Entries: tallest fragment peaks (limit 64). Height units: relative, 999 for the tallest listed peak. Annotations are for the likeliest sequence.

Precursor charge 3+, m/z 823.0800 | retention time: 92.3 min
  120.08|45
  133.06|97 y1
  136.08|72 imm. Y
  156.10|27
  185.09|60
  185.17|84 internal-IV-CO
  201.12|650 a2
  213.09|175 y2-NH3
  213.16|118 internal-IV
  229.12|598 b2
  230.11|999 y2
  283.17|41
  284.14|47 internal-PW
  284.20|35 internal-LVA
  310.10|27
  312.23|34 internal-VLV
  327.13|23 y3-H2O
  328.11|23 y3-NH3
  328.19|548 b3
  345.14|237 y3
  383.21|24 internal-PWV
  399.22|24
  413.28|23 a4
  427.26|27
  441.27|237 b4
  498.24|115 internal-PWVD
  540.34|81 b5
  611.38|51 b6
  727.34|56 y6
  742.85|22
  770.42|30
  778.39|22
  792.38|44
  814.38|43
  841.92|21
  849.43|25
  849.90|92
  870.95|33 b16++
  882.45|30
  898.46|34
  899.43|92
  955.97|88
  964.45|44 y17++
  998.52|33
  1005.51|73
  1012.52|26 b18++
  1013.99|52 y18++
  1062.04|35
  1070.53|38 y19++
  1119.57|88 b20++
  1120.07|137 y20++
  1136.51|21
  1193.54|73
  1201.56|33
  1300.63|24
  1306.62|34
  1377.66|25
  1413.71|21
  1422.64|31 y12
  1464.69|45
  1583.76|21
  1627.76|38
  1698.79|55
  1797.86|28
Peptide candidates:
1. DIVLVAYSALGSHREEPWVDPN (confidence 0.99)
PTMs: none | Chemical formula: C111H167N29O35 | Precursor error: +0.1 ppm | Precursor neutral mass: 2466.218 Da

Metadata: This sample is of Homo sapiens origin. The spectra were recorded with HCD fragmentation.